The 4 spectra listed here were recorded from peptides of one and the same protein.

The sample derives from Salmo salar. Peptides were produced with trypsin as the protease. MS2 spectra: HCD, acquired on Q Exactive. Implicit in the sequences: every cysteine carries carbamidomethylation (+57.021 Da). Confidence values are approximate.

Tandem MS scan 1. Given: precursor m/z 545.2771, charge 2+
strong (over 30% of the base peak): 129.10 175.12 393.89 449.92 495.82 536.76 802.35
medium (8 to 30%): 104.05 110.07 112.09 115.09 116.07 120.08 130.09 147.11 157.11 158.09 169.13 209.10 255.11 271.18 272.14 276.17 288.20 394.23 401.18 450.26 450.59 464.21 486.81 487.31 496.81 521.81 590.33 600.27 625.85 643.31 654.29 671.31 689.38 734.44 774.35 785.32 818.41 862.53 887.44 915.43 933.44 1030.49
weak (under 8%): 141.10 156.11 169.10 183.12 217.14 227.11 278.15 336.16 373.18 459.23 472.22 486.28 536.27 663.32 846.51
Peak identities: 175.12 [y1]; 288.20 [y2]; 689.38 [y6]; 818.41 [y7]; 933.44 [y8]; 272.14 [b2]; 401.18 [b3]; 472.22 [b4]; 600.27 [b5]; 671.31 [b6]; 336.16 [b6²⁺]; 802.35 [b7]; 915.43 [b8]; 157.11 [y1-H2O]; 158.09 [y1-NH3]; 271.18 [y2-NH3]; 255.11 [b2-NH3]; 654.29 [b6-NH3]; 785.32 [b7-NH3]; 373.18 [a3]; 643.31 [a6]; 774.35 [a7]; 887.44 [a8]; 536.27 [parent-H2O²⁺]; 536.76 [parent-NH3²⁺]; 104.05 [imm M]; 112.09 [imm R-NH3]
Sequences that fit: {"RDEAQAMIR": "99%"}

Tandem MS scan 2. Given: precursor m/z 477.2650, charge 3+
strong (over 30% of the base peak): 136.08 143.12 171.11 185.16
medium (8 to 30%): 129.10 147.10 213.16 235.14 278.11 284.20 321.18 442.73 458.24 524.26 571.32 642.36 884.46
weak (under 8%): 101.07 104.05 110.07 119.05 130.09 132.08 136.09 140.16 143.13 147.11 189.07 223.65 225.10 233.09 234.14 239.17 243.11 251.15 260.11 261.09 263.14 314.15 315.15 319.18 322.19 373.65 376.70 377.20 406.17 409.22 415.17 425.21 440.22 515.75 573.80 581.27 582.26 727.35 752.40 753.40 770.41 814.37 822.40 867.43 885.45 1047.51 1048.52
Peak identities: 147.11 [y1]; 234.14 [y2]; 321.18 [y3]; 458.24 [y4]; 571.32 [y5]; 642.36 [y6]; 770.41 [y7]; 884.46 [y8]; 442.73 [y8²⁺]; 1047.51 [y9]; 524.26 [y9²⁺]; 573.80 [y10²⁺]; 171.11 [b2]; 284.20 [b3]; 129.10 [y1-H2O]; 130.09 [y1-NH3]; 440.22 [y4-H2O]; 752.40 [y7-H2O]; 753.40 [y7-NH3]; 377.20 [y7-NH3²⁺]; 867.43 [y8-NH3]; 515.75 [y9-NH3²⁺]; 143.12 [a2]; 185.16 [internal-LV-CO]; 213.16 [internal-LV]; 225.10 [internal-HS]; 235.14 [internal-VY-CO]; 243.11 [internal-NQ]; 251.15 [internal-LH]; 263.14 [internal-VY]; 278.11 [internal-YN]; 314.15 [internal-NQA]; 322.19 [internal-ALH]; 406.17 [internal-YNQ]; 409.22 [internal-ALHS]; 425.21 [internal-LHSS]; 101.07 [imm Q]; 110.07 [imm H]; 136.08 [imm Y]
Sequences that fit: {"GLLVYNQALHSSK": "99%"}

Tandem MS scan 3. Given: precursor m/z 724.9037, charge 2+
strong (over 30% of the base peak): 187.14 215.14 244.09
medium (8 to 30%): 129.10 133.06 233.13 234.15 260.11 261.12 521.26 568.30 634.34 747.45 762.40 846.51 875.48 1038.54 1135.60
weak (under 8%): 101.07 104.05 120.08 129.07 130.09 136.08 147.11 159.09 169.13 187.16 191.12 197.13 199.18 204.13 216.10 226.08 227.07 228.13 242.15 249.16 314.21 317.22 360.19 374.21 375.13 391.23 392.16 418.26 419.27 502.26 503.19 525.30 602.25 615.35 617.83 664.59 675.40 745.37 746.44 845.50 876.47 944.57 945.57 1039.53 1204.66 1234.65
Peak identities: 147.11 [y1]; 234.15 [y2]; 521.26 [y5]; 634.34 [y6]; 762.40 [y7]; 875.48 [y8]; 1038.54 [y9]; 1135.60 [y10]; 568.30 [y10²⁺]; 1234.65 [y11]; 617.83 [y11²⁺]; 215.14 [b2]; 314.21 [b3]; 129.10 [y1-H2O]; 130.09 [y1-NH3]; 745.37 [y7-NH3]; 197.13 [b2-H2O]; 187.14 [a2]; 233.13 [internal-PY-CO]; 242.15 [internal-IQ]; 261.12 [internal-PY]; 374.21 [internal-PYI]; 502.26 [internal-PYIQ]; 615.35 [internal-PYIQL]; 101.07 [imm Q]; 136.08 [imm Y]
Sequences that fit: {"TIVPYIQLSAESK": "99%"}
Likely co-fragmented peptide: DQMQVVAGSLTLGK, charge 2, m/z 723.88; its peaks: 204.13 [y2]; 244.09 [b2]; 317.22 [y3]; 375.13 [b3]; 418.26 [y4]; 675.40 [y7]; 746.44 [y8]; 845.50 [y9]; 944.57 [y10]

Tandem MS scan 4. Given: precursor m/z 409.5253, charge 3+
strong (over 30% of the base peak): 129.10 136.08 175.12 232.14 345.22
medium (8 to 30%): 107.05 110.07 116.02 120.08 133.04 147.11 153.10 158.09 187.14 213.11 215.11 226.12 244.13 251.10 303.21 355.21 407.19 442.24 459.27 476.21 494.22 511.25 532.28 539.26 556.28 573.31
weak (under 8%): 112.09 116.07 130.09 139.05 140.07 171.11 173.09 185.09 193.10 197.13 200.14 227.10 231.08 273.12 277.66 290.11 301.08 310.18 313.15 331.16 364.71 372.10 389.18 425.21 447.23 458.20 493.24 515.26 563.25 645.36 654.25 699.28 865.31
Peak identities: 175.12 [y1]; 232.14 [y2]; 345.22 [y3]; 459.27 [y4]; 573.31 [y5]; 244.13 [b2]; 407.19 [b3]; 494.22 [b4]; 654.25 [b5]; 158.09 [y1-NH3]; 215.11 [y2-NH3]; 442.24 [y4-NH3]; 556.28 [y5-NH3]; 226.12 [b2-H2O]; 227.10 [b2-NH3]; 389.18 [b3-H2O]; 476.21 [b4-H2O]; 865.31 [b7-NH3]; 171.11 [internal-IG]; 251.10 [internal-YS]; 112.09 [imm R-NH3]; 133.04 [imm C(cam)]; 136.08 [imm Y]
Sequences that fit: {"KDYSCNNIGR": "99%"}

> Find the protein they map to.
Complement C4-B (LOC106581002, A0A1S3NRS7).